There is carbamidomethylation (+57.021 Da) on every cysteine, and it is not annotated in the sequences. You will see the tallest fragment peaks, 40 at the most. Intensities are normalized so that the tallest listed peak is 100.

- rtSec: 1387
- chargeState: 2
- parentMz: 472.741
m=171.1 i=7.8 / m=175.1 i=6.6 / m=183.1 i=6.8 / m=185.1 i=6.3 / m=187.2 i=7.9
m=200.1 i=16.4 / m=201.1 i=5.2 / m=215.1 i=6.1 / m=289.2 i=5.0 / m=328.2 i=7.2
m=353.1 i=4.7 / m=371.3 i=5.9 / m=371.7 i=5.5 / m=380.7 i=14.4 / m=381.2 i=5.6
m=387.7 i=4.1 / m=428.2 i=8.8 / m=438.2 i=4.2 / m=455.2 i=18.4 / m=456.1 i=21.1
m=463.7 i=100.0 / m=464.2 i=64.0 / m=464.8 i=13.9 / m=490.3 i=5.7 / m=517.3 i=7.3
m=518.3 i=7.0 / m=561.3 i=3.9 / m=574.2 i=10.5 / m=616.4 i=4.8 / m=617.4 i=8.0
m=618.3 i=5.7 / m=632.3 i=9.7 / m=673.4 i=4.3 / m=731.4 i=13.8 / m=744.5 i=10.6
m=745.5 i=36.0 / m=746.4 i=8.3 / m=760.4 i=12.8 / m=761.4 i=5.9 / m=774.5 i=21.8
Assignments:
175.1 y1
289.2 y2
517.3 y4
632.3 y5
760.4 y6
380.7 y6^2+
185.1 b2
428.2 b4
463.7 p-18^2+
761.4 y6 isotope
Peptide: LAQDDINR (0.80) or ALQDEVNR (0.15)
Different peptides fit this precursor.
Observed mass: 943.467 Da

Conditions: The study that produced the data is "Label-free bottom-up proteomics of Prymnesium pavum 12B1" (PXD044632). Sample species: Prymnesium parvum. Recorded for this sample: strain: 12B1; material: lyophilized cell pellet; extract: tryptic peptides (urea/SDS lysate). Enzyme used for proteolysis: trypsin. Which instrument and fragmentation? Orbitrap Fusion and CID. The fragment scans are low resolution (about ±0.5 m/z).